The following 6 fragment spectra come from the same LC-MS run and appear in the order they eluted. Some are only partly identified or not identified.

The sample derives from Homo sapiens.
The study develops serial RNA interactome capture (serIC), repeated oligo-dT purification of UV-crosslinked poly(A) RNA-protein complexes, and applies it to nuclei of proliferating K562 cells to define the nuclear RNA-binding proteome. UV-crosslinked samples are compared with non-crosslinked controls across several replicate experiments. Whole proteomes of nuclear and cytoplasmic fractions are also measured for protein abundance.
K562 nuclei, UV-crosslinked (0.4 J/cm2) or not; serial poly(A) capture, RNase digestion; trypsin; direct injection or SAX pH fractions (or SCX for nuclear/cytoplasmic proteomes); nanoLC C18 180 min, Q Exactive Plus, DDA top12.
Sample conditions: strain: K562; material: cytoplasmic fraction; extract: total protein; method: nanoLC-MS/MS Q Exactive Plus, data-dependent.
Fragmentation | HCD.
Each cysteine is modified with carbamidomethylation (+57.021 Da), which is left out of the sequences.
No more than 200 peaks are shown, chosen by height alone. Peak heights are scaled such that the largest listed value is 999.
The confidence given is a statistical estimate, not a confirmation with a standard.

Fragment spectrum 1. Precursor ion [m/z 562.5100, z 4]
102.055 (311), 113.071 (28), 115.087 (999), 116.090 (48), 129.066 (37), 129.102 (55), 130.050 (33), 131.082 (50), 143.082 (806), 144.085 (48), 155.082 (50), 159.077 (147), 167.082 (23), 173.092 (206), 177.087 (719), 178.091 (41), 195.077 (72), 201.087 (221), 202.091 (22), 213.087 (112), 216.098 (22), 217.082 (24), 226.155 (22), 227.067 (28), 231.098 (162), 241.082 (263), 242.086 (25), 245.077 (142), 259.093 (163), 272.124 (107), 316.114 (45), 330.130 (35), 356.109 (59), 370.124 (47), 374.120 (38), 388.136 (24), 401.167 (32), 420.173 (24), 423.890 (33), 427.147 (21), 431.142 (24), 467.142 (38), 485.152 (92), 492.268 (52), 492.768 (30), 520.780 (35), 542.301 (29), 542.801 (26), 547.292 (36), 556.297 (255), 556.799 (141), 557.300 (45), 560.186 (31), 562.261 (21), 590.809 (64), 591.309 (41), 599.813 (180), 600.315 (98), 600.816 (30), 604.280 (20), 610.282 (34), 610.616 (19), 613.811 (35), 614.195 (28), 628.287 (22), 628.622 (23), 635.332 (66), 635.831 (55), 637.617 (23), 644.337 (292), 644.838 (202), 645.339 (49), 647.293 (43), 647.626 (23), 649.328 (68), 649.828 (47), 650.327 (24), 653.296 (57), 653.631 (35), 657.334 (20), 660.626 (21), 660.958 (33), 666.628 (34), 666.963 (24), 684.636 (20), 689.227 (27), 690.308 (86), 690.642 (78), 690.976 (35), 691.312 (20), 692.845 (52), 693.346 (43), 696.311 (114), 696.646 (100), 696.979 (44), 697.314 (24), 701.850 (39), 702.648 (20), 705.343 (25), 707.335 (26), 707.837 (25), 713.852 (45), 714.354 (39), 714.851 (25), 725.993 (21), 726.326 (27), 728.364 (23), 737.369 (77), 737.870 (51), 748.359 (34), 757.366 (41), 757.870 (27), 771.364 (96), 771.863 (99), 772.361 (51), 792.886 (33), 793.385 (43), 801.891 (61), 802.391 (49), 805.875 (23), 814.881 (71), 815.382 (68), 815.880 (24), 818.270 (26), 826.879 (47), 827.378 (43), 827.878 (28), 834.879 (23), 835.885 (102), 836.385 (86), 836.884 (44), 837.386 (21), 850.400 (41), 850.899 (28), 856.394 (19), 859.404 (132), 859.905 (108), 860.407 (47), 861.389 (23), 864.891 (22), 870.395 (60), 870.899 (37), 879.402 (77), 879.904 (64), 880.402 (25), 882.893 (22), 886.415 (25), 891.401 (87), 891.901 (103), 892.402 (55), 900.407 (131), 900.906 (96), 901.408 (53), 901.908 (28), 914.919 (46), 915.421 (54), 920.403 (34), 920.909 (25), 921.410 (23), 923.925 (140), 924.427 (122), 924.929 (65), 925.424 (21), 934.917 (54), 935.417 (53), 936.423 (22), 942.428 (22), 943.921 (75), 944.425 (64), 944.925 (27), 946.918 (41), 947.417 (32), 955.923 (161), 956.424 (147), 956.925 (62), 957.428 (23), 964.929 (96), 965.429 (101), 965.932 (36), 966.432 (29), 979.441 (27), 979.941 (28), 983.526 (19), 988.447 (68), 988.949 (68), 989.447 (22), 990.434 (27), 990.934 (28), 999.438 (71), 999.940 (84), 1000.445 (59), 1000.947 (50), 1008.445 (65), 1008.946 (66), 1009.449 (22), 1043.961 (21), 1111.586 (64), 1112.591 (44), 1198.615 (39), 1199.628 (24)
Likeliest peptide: AAEEEDEADPKRQKTEN(deam)GASA
How sure: fair
Not ruled out: AAEEEDEADPKRQ(deam)KTENGASA (speculative)
Peak labels under the best match:
* 102.055 = Imm-E
* 115.087 = a2
* 116.090 = a2 iso1
* 129.066 = int GA
* 143.082 = b2
* 144.085 = b2 iso1
* 159.077 = y2-H2O
* 173.092 = int AE-CO
* 177.087 = y2
* 178.091 = y2 iso1
* 201.087 = int AE
* 202.091 = int AE iso1
* 213.087 = int DP
* 216.098 = int GAS
* 217.082 = int ED-CO
* 226.155 = int PK
* 227.067 = int ED-H2O
* 231.098 = int TE
* 241.082 = int EE-H2O
* 242.086 = int EE-H2O iso1
* 245.077 = int ED
* 259.093 = int EE
* 272.124 = b3
* 316.114 = int DEA
* 330.130 = int AEE
* 356.109 = int EED-H2O
* 370.124 = int EEE-H2O
* 374.120 = int EED
* 388.136 = int EEE
* 401.167 = b4
* 420.173 = y5
* 431.142 = int DEAD
* 635.332 = y12-H2O(2+)
* 635.831 = y12-H2O(2+) iso1
* 644.337 = y12(2+)
* 644.838 = y12(2+) iso1
* 645.339 = y12(2+) iso2
* 692.845 = y13-H2O(2+)
* 693.346 = y13-H2O(2+) iso1
* 701.850 = y13(2+)
* 725.993 = y20(3+)
* 726.326 = y20(3+) iso1
* 728.364 = y14-H2O(2+)
* 737.369 = y14(2+)
* 737.870 = y14(2+) iso1
* 792.886 = y15-H2O(2+)
* 793.385 = y15-H2O(2+) iso1
* 801.891 = y15(2+)
* 802.391 = y15(2+) iso1
* 850.400 = y16-H2O(2+)
* 850.899 = y16-H2O(2+) iso1
* 859.404 = y16(2+)
* 859.905 = y16(2+) iso1
* 860.407 = y16(2+) iso2
* 914.919 = y17-H2O(2+)
* 915.421 = y17-H2O(2+) iso1
* 923.925 = y17(2+)
* 924.427 = y17(2+) iso1
* 924.929 = y17(2+) iso2
* 925.424 = y17(2+) iso3
* 979.441 = y18-H2O(2+)
* 979.941 = y18-H2O(2+) iso1
* 988.447 = y18(2+)
* 988.949 = y18(2+) iso1
* 989.447 = y18(2+) iso2
* 1043.961 = y19-H2O(2+)

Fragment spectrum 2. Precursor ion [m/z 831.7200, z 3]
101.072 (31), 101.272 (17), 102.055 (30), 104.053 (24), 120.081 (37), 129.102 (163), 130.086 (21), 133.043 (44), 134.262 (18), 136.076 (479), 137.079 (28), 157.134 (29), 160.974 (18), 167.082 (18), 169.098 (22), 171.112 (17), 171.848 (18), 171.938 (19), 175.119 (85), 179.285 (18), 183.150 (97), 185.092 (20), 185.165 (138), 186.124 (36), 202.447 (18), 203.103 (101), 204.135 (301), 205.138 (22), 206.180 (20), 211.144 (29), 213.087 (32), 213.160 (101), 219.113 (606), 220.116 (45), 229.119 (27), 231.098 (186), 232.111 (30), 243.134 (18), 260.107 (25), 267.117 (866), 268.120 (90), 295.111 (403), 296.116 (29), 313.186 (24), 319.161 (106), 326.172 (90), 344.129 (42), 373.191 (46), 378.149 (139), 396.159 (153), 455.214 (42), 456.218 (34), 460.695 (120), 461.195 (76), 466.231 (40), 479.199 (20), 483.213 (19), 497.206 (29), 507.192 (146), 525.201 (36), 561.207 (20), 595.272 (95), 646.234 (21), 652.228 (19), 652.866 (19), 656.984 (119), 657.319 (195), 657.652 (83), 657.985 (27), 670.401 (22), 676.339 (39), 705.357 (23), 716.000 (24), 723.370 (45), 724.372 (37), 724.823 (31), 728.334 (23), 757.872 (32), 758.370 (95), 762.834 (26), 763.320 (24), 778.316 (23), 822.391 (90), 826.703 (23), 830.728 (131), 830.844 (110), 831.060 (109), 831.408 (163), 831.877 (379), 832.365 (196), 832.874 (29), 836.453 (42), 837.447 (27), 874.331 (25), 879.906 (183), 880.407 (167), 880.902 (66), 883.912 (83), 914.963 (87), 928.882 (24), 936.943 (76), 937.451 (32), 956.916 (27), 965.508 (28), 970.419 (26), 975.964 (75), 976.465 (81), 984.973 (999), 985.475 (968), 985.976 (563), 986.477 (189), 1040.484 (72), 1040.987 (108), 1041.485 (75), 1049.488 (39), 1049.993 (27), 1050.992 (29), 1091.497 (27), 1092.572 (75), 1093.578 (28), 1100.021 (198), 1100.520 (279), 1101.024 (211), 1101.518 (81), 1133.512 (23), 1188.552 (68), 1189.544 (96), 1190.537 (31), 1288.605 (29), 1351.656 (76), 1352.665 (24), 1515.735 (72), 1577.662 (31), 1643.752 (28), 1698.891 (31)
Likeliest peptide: YMTEPIDEYCVQQLKEFDGK
How sure: firm
Not ruled out: n/a
Peak labels:
* 101.072 = Imm-Q
* 102.055 = Imm-E
* 104.053 = Imm-M
* 120.081 = Imm-F
* 129.102 = y1-H2O
* 130.086 = y1-NH3
* 133.043 = Imm-C(cam)
* 136.076 = Imm-Y
* 137.079 = Imm-Y iso1
* 183.150 = int PI-CO
* 186.124 = y2-H2O
* 203.103 = int TE-CO
* 204.135 = y2
* 205.138 = y2 iso1
* 211.144 = int PI
* 213.087 = int TE-H2O
* 229.119 = int ID
* 231.098 = int TE
* 232.111 = int CV-CO
* 260.107 = int CV
* 267.117 = a2
* 268.120 = a2 iso1
* 295.111 = b2
* 296.116 = b2 iso1
* 319.161 = y3
* 326.172 = int PID
* 378.149 = b3-H2O
* 396.159 = b3
* 455.214 = int EPID
* 466.231 = y4
* 497.206 = a4
* 507.192 = b4-H2O
* 525.201 = b4
* 595.272 = y5
* 676.339 = y11(2+)
* 705.357 = y6-H2O
* 723.370 = y6
* 724.372 = y6 iso1
* 757.872 = y12(2+)
* 822.391 = y13(2+)
* 836.453 = y7
* 879.906 = y14(2+)
* 880.407 = y14(2+) iso1
* 880.902 = y14(2+) iso2
* 975.964 = y16-H2O(2+)
* 976.465 = y16-H2O(2+) iso1
* 984.973 = y16(2+)
* 985.475 = y16(2+) iso1
* 985.976 = y16(2+) iso2
* 986.477 = y16(2+) iso3
* 1040.484 = y17-H2O(2+)
* 1040.987 = y17-NH3(2+)
* 1041.485 = y17-NH3(2+) iso1
* 1049.488 = y17(2+)
* 1049.993 = y17(2+) iso1
* 1091.497 = y18-NH3(2+)
* 1092.572 = y9
* 1093.578 = y9 iso1
* 1100.021 = y18(2+)
* 1100.520 = y18(2+) iso1
* 1101.024 = y18(2+) iso2
* 1101.518 = y18(2+) iso3
* 1351.656 = y11
* 1352.665 = y11 iso1

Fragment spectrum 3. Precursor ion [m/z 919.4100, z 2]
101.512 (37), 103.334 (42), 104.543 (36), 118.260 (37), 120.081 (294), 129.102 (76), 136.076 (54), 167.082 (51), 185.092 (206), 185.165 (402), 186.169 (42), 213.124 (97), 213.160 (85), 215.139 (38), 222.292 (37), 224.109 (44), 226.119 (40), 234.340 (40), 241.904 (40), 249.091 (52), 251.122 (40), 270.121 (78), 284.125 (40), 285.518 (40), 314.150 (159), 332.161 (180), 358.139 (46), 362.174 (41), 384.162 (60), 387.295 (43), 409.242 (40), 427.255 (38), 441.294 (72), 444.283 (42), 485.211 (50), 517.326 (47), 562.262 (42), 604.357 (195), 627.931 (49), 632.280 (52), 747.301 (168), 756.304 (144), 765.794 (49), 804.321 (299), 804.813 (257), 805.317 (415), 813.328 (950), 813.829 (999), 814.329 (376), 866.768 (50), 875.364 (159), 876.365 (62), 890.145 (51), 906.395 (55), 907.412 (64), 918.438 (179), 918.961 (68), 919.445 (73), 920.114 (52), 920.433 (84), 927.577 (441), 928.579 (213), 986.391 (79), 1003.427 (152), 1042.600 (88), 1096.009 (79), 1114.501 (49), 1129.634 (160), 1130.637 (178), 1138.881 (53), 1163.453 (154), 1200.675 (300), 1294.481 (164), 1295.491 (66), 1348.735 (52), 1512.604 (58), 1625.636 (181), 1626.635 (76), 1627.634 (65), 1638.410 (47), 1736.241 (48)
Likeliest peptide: VIPSFMCQAGDFTNHN
How sure: good
Not ruled out: n/a
Peak labels:
* 120.081 = Imm-F
* 167.082 = int PS-H2O
* 185.092 = int PS
* 185.165 = a2
* 186.169 = a2 iso1
* 213.160 = b2
* 270.121 = y2
* 314.150 = int PSF-H2O
* 332.161 = int PSF
* 384.162 = y3
* 485.211 = y4
* 632.280 = y5
* 747.301 = y6
* 804.321 = y7
* 804.813 = y14-NH3(2+)
* 805.317 = y14-NH3(2+) iso1
* 813.328 = y14(2+)
* 813.829 = y14(2+) iso1
* 814.329 = y14(2+) iso2
* 875.364 = y8
* 876.365 = y8 iso1
* 986.391 = y9-NH3
* 1003.427 = y9
* 1163.453 = y10
* 1294.481 = y11
* 1295.491 = y11 iso1
* 1625.636 = y14
* 1626.635 = y14 iso1
* 1627.634 = y14 iso2

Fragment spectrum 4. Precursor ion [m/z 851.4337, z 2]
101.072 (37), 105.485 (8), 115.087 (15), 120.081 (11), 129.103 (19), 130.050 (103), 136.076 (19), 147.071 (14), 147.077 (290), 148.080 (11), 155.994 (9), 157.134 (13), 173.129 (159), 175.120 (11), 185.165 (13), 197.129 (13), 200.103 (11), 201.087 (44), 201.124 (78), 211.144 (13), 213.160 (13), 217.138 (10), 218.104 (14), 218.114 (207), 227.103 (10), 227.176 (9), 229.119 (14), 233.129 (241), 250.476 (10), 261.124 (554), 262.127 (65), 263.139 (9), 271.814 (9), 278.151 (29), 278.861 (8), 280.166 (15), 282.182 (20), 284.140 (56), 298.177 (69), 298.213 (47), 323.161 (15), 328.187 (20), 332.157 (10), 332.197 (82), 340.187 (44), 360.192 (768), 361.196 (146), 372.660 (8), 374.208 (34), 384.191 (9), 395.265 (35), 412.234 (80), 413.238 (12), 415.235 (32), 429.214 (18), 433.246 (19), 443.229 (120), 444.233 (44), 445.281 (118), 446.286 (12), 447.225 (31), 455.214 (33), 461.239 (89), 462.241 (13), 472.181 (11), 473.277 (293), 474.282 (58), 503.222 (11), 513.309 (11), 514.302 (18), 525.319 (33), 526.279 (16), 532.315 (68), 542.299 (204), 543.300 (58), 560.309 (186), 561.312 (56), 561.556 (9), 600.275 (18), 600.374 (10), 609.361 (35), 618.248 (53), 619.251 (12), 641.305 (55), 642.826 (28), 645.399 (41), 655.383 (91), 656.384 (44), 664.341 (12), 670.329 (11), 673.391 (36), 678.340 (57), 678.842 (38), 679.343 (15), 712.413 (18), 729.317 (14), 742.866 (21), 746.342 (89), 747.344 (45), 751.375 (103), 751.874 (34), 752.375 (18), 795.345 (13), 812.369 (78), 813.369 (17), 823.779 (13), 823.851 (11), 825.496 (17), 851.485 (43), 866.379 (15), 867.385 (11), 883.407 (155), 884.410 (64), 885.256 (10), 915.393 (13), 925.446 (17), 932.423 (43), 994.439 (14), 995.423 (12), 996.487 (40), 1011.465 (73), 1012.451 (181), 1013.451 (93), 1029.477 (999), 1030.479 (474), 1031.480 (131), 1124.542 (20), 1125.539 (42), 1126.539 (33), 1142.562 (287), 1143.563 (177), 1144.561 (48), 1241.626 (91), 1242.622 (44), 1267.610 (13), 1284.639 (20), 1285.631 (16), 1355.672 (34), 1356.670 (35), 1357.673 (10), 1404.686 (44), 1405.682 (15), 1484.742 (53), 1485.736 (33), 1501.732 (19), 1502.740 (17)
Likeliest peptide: SLPYVLPWKNN(deam)GNAQ
How sure: tentative
Not ruled out: SLPYVLPWKN(deam)NGNAQ (speculative); SLPYVLPWKNNGN(deam)AQ (speculative)
Peak labels under the best match:
* 101.072 = Imm-Q
* 130.050 = y1-NH3
* 136.076 = Imm-Y
* 147.077 = y1
* 148.080 = y1 iso1
* 173.129 = a2
* 185.165 = int VL-CO
* 200.103 = y2-H2O
* 201.087 = y2-NH3
* 201.124 = b2
* 211.144 = int LP
* 213.160 = int VL
* 218.114 = y2
* 233.129 = int PY-CO
* 261.124 = int PY
* 262.127 = int PY iso1
* 263.139 = int YV
* 280.166 = b3-H2O
* 284.140 = int PW
* 298.177 = b3
* 332.157 = y3
* 360.192 = int PYV
* 361.196 = int PYV iso1
* 374.208 = int LPY
* 412.234 = int PWK
* 413.238 = int PWK iso1
* 433.246 = a4
* 443.229 = b4-H2O
* 444.233 = b4-H2O iso1
* 461.239 = b4
* 462.241 = b4 iso1
* 473.277 = int LPYV
* 474.282 = int LPYV iso1
* 525.319 = int LPWK
* 526.279 = int PWKN
* 532.315 = a5
* 542.299 = b5-H2O
* 543.300 = b5-H2O iso1
* 560.309 = b5
* 561.312 = b5 iso1
* 618.248 = y6
* 619.251 = y6 iso1
* 641.305 = int PWKNN(deam)
* 645.399 = a6
* 655.383 = b6-H2O
* 656.384 = b6-H2O iso1
* 673.391 = b6
* 729.317 = y7-NH3
* 746.342 = y7
* 747.344 = y7 iso1
* 751.375 = y13(2+)
* 751.874 = y13(2+) iso1
* 752.375 = y13(2+) iso2
* 915.393 = y8-NH3
* 932.423 = y8
* 1012.451 = y9-NH3
* 1013.451 = y9-NH3 iso1
* 1029.477 = y9
* 1030.479 = y9 iso1
* 1031.480 = y9 iso2
* 1125.539 = y10-NH3
* 1126.539 = y10-NH3 iso1
* 1142.562 = y10
* 1143.563 = y10 iso1
* 1144.561 = y10 iso2
* 1241.626 = y11
* 1242.622 = y11 iso1
* 1404.686 = y12
* 1405.682 = y12 iso1
* 1484.742 = b13
* 1485.736 = b13 iso1
* 1501.732 = y13
* 1502.740 = y13 iso1

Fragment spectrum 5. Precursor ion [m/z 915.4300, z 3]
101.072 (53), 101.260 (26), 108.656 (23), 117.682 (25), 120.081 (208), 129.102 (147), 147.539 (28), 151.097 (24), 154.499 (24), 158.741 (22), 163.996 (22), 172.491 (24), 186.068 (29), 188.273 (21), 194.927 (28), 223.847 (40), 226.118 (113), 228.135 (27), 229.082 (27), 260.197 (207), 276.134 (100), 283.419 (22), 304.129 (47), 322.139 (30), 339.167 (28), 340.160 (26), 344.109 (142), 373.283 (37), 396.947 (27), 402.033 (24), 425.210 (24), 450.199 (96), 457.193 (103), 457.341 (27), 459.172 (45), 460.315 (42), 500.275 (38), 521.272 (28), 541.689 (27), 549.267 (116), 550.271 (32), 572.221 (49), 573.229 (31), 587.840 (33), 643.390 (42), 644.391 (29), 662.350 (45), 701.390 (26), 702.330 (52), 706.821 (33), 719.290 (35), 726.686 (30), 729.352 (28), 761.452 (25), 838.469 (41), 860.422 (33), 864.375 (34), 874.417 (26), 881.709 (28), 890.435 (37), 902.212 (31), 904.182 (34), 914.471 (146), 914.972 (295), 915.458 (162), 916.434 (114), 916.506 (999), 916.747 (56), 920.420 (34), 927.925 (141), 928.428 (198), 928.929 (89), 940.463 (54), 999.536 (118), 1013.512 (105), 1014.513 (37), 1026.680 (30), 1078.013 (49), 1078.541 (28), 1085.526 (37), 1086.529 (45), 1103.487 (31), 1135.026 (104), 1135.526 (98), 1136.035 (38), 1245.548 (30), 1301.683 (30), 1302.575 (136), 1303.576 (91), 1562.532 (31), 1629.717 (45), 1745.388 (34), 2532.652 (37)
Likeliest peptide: SSFQVLNNPQAQQGCSCGSSFSIKL
How sure: firm
Not ruled out: n/a
Peak labels:
* 101.072 = Imm-Q
* 120.081 = Imm-F
* 260.197 = y2
* 304.129 = b3-H2O
* 322.139 = b3
* 340.160 = int NPQ
* 373.283 = y3
* 425.210 = int PQAQ
* 450.199 = b4
* 460.315 = y4
* 521.272 = a5
* 549.267 = b5
* 550.271 = b5 iso1
* 662.350 = b6
* 706.821 = y13-H2O(2+)
* 838.469 = y8
* 890.435 = b8
* 927.925 = y17(2+)
* 928.428 = y17(2+) iso1
* 928.929 = y17(2+) iso2
* 1085.526 = y10
* 1086.529 = y10 iso1
* 1245.548 = y11
* 1302.575 = y12
* 1303.576 = y12 iso1
* 1629.717 = y15

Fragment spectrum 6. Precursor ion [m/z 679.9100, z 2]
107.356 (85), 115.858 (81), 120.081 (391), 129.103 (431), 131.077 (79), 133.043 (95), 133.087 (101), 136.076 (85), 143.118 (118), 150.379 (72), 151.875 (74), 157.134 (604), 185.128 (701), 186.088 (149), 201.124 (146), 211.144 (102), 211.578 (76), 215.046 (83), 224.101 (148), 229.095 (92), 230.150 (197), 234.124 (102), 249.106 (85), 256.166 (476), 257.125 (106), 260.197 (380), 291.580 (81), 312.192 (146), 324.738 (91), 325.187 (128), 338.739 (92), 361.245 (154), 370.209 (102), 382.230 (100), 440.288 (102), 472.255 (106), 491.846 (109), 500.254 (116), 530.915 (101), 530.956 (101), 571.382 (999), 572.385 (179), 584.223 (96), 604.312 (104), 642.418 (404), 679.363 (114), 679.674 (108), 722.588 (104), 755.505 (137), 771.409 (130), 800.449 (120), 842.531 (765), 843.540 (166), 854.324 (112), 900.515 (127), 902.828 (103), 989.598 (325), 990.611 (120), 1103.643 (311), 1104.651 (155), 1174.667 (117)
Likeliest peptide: LAANFSLAPITKL
How sure: good
Not ruled out: n/a
Peak labels:
* 120.081 = Imm-F
* 157.134 = a2
* 185.128 = b2
* 186.088 = int AN
* 201.124 = int SL
* 211.144 = int PI
* 230.150 = int TK
* 256.166 = b3
* 257.125 = int AAN
* 260.197 = y2
* 312.192 = int PIT
* 361.245 = y3
* 370.209 = b4
* 440.288 = int PITK
* 500.254 = b5-NH3
* 571.382 = y5
* 572.385 = y5 iso1
* 604.312 = b6
* 642.418 = y6
* 755.505 = y7
* 771.409 = b8-NH3
* 842.531 = y8
* 843.540 = y8 iso1
* 989.598 = y9
* 1103.643 = y10
* 1104.651 = y10 iso1